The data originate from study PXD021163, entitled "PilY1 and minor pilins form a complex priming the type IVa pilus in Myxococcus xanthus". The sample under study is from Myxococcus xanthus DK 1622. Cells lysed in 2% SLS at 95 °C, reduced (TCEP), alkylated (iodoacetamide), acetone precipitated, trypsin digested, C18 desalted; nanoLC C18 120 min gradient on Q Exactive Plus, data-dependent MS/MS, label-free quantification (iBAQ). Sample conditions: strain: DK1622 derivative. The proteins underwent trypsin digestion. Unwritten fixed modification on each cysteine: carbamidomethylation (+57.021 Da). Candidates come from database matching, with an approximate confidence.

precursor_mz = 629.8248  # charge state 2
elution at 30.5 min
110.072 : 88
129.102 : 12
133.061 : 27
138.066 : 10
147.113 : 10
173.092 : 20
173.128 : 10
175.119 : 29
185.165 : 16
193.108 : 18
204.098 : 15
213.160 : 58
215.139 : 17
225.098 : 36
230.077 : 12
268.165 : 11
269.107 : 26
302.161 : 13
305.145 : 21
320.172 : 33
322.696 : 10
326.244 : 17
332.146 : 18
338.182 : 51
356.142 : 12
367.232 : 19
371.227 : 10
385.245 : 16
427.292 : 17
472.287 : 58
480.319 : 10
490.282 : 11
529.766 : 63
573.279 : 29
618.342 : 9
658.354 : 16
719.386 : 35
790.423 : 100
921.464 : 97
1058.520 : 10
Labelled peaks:
- y1, 175.119
- y4, 490.282
- y5, 618.342
- y6, 719.386
- y7, 790.423
- y8, 921.464
- y9, 1058.520
- y9++, 529.766
- y10++, 573.279
- b3, 338.182
- b3-H2O, 320.172
- a2, 173.128
- internal AT, 173.092
- internal SH, 225.098
- internal HM, 269.107
- imm. H, 110.072
Proposed peptide: ISHMATQALMR (confidence 99%)
Calculated mass: 1257.6322 Da; Precursor error: +2.3 ppm; Matched intensity: 59%; Bond coverage: 8 of 10; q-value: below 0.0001; Protein: Uncharacterized protein (MXAN_0144, Q1DFZ6); Organism: Myxococcus xanthus; Precursor neutral mass: 1257.635 Da